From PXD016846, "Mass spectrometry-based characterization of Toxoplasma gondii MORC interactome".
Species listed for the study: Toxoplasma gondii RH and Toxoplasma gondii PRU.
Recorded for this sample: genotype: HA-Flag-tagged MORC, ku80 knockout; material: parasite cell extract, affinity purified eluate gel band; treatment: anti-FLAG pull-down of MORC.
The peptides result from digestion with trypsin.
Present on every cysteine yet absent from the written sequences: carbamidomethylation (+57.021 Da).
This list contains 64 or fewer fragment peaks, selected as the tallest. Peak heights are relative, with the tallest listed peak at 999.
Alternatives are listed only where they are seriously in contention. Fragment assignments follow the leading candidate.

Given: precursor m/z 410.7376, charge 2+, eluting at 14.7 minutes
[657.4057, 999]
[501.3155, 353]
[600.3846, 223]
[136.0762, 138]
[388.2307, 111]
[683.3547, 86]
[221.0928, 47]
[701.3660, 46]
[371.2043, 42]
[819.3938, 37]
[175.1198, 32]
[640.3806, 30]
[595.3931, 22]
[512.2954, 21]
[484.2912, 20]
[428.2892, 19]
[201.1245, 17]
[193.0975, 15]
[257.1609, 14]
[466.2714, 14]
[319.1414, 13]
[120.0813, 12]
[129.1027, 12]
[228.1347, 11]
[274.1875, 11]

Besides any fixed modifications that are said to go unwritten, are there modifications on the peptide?
Nope.

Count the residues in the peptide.
Length: 7 residues.

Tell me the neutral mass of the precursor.
Result 819.461 Da; calc: (m/z − 1.00728) × 2.

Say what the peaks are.
m/z 175.1198: y1
m/z 274.1875: y2
m/z 388.2307: y3
m/z 501.3155: y4
m/z 600.3846: y5
m/z 657.4057: y6
m/z 221.0928: b2
m/z 257.1609: y2-NH3
m/z 371.2043: y3-NH3
m/z 484.2912: y4-NH3
m/z 640.3806: y6-NH3
m/z 193.0975: a2
m/z 228.1347: internal IN
m/z 136.0762: imm(Y)

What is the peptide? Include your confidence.
YGVINVR, probability 99%

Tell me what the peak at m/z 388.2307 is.
The peak at m/z 388.2307 belongs to y3, i.e. the last 3 residues (NVR), charge 1+.

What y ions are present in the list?
y1, y2, y3, y4, y5 and y6.